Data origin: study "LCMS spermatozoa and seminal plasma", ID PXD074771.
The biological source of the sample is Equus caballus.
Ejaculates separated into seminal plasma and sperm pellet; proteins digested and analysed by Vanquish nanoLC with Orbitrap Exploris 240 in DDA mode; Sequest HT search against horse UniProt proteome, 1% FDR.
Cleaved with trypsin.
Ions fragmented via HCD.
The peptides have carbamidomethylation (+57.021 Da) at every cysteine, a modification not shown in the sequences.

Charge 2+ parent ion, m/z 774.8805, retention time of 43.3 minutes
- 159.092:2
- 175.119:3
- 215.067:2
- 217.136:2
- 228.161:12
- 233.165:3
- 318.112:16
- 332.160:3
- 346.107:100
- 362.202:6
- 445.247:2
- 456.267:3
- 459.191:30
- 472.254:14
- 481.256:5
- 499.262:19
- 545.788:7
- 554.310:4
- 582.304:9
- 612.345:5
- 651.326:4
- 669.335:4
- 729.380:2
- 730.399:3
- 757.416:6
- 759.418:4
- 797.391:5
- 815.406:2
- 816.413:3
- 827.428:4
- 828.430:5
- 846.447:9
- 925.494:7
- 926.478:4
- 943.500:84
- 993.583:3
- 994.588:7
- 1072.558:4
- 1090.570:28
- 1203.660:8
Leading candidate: (fo)-DAMLFPSFIHSQK (prob. 0.90)
Modifications: formylation on the N-terminus
Molecular formula: C71H105N17O20S
Calculated mass: 1547.7443 Da
Error: +1.4 ppm
Explained intensity: 85%
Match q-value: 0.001
Source protein: Catalase (CAT, F7D854)
Taxon: Equus caballus
Neutral mass: 1547.746 Da
Residues the ladder does not order: D1-A2, S11-K13
Labelled peaks: b2 215.067; a3 318.112; internal FPS 332.160; b3 346.107; y3 362.202; internal LFPS 445.247; b4 459.191; y8^2 472.254; y4-H2O 481.256; y4 499.262; y9^2 545.788; internal PSFIH 582.304; y5 612.345; internal PSFIHS 669.335; y6 759.418; y7-H2O 828.430; y7 846.447; y8-H2O 925.494; y8-NH3 926.478; y8 943.500; y9-H2O 1072.558; y9 1090.570; y10 1203.660